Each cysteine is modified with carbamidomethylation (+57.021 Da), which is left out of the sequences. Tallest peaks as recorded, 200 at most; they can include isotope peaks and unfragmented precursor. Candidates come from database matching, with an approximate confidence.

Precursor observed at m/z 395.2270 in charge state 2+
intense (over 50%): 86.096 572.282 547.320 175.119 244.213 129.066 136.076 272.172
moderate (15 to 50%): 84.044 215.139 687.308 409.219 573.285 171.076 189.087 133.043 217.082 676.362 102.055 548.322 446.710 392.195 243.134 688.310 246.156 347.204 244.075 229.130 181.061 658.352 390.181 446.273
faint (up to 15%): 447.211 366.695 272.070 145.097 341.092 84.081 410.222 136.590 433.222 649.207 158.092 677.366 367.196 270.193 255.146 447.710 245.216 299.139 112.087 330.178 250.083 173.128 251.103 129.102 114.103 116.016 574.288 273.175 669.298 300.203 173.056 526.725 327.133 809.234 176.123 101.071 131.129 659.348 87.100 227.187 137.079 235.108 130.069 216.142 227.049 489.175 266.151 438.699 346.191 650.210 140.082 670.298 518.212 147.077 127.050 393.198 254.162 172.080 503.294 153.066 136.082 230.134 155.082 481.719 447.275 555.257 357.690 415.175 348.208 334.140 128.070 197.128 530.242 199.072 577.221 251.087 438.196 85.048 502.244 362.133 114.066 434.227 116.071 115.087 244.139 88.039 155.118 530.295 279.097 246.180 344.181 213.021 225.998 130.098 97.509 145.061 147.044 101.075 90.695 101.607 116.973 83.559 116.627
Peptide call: LETVTAR (high, 99%)
Modifications: none
Molecular formula: C33H60N10O12
Monoisotopic mass: 788.4392 Da
Precursor mass error: +0.3 ppm
Share of listed intensity explained: 34%
Bonds covered: 6 of 6
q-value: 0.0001
From protein: Adenylyl cyclase-associated protein (EHI_136150, C4M295)
Species: Entamoeba histolytica
Order not shown by the fragments: none
Peaks accounted for: y1 175.119 | y2 246.156 | y3 347.204 | y4 446.273 | y5 547.320 | y6 676.362 | b2 243.134 | b3 344.181 | y1-NH3 158.092 | y2-NH3 229.130 | y3-NH3 330.178 | y5-NH3 530.295 | y6-H2O 658.352 | a2 215.139 | E-H2O immonium 84.044 | L/I immonium 86.096 | E immonium 102.055 | R-NH3 immonium 112.087 | E-H2O immonium isotope 85.048 | L/I immonium isotope 87.100 | y1 isotope 176.123 | a2 isotope 216.142 | y2-NH3 isotope 230.134 | b2 isotope 244.139 | y3 isotope 348.208 | y4 isotope 447.275 | y5 isotope 548.322 | y6 isotope 677.366

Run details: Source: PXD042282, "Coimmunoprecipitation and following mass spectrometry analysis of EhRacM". Origin (species): Entamoeba histolytica HM-1:IMSS. Conditions of this sample: strain: HM-1:IMSS; material: trophozoites; genotype: empty vector (pEhEx-HA mock); treatment: DSP crosslinking; medium: BIS medium; extract: anti-HA co-immunoprecipitation eluate. Cleavage enzyme: trypsin. The measurements were made on Orbitrap Fusion Lumos.